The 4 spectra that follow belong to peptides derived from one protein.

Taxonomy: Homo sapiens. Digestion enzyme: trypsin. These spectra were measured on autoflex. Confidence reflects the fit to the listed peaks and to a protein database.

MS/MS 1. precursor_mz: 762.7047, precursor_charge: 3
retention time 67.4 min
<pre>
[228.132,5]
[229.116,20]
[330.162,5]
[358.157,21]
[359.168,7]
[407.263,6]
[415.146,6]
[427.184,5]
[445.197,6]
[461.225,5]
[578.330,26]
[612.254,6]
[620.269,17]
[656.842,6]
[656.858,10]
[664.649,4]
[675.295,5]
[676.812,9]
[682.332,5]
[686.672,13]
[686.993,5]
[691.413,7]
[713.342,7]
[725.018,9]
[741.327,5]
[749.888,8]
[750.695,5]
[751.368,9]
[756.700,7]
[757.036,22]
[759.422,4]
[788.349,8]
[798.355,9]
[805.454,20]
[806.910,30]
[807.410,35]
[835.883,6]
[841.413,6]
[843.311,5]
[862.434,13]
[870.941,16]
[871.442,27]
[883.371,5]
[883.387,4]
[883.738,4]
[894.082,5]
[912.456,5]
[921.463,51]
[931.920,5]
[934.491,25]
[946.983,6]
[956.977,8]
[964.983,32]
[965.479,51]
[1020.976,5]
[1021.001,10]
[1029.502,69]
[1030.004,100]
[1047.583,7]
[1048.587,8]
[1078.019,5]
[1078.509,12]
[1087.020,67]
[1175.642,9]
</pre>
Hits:
#1 IN[Deamidated]ESTQNWHQLENIGNFIK: confident, 98%
Ion assignments:
mz,ion
1030.00,y17 2+ 13C
1029.50,y17 2+
1087.02,y18 2+
965.48,y16 2+ 13C
921.46,y15 2+
807.41,y13 2+ 13C
964.98,y16 2+
806.91,y13 2+
871.44,y14 2+ 13C
578.33,y5
934.49,y8
757.04,precursor-NH3 3+
358.16,b3
229.12,b2
805.45,y7
620.27,b10 2+
870.94,y14 2+
862.43,y14-NH3 2+
686.67,y17 3+
1078.51,y18-NH3 2+
1021.00,y17-NH3 2+
656.86,y11 2+
676.81,b11 2+
1175.64,y10
798.36,b13 2+
788.35,b7
749.89,y12 2+
1048.59,y9 13C
1047.58,y9
756.70,precursor-H2O 3+
691.41,y6
445.20,b4
407.26,y3
228.13,internal-NI
741.33,b12 2+
912.46,y15-H2O 2+
1078.02,y18-H2O 2+
931.92,b16-NH3 2+
427.18,b4-H2O
330.16,a3

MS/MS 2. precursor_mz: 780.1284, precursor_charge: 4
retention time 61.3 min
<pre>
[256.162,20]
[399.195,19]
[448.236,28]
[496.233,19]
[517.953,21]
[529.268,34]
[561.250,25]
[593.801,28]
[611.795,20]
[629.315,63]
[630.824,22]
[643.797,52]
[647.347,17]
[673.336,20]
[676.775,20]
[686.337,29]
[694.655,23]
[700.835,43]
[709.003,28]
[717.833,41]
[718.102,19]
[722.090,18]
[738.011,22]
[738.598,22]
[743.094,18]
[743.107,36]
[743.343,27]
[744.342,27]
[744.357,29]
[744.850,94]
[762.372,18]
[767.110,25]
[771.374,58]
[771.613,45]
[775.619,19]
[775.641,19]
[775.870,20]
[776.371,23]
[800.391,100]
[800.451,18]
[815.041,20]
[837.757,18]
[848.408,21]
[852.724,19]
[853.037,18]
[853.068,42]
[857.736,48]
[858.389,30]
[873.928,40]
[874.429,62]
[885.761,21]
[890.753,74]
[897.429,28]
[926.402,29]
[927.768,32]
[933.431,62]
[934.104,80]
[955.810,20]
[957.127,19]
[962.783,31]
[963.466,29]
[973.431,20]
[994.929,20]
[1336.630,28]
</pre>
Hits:
#1 YGVKPHDIFEANDLFENTNHTQVQSTL: confident, 99%
Ion assignments:
mz,ion
800.39,b14 2+
890.75,b23 3+
629.32,b11 2+
933.43,b24 3+
874.43,b15 2+ 13C
857.74,b22 3+
873.93,b15 2+
529.27,b9 2+
858.39,y22 3+
686.34,b12 2+
448.24,y4
593.80,b10 2+
815.04,b21 3+
775.87,precursor-NH3 4+
399.20,b7 2+
775.62,precursor-H2O 4+
496.23,b13 3+

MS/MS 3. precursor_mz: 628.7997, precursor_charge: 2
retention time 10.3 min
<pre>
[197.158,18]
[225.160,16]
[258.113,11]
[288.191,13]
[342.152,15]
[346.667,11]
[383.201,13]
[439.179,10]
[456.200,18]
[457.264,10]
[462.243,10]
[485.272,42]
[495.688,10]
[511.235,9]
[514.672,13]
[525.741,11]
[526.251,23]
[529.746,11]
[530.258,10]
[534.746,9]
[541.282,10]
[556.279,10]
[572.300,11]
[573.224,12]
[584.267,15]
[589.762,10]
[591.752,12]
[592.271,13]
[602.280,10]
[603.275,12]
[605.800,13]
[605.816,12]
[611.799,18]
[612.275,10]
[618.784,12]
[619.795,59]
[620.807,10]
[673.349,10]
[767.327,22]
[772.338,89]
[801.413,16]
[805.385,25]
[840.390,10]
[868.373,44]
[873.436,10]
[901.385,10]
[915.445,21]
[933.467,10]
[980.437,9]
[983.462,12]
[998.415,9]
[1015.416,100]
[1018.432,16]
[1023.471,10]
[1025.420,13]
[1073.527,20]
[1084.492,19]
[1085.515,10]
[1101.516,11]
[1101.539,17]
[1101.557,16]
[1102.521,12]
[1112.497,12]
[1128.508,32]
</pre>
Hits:
#1 KINESTQNWH: confident, 99%
Ion assignments:
mz,ion
1015.42,y8
772.34,y6
619.80,precursor-H2O 2+
485.27,b4
1128.51,y9
915.45,b8
1084.49,b9-NH3
456.20,y3
1101.54,b9
225.16,b2-NH3
801.41,b7
342.15,y2
584.27,y4
572.30,b5
901.39,y7
673.35,b6
439.18,y3-NH3
998.42,y8-NH3

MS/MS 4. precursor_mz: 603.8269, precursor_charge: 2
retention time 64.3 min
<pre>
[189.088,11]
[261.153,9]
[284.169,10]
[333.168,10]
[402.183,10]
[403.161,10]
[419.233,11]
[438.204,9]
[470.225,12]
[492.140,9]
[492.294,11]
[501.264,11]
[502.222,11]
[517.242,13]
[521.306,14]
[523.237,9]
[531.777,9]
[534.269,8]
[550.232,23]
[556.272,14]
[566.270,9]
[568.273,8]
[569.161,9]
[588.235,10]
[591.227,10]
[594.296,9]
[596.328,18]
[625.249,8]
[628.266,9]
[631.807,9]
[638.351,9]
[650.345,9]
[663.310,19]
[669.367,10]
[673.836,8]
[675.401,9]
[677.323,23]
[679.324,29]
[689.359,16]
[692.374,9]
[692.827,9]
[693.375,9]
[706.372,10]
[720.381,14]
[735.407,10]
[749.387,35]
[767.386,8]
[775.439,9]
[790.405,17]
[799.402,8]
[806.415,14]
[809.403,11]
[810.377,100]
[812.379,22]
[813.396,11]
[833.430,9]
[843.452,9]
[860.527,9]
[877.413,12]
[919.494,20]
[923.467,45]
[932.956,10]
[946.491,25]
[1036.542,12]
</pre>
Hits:
#1 GIILC[Carbamidomethyl]EFINK: confident, 99%
Ion assignments:
mz,ion
810.38,y6
923.47,y7
946.49,b8
550.23,internal-LC[Carbamidomethyl]EF
521.31,y4
1036.54,y8
403.16,internal-LC[Carbamidomethyl]E
650.35,y5
261.15,y2
833.43,b7

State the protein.
Calponin-1 (CNN1, P51911).

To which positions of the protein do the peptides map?
GIILCEFINK (57-66), KINESTQNWH (74-83), INESTQNWHQLENIGNFIK (75-93), YGVKPHDIFEANDLFENTNHTQVQSTL (98-124).

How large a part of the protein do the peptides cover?
19% of the sequence (57 out of 297 residues).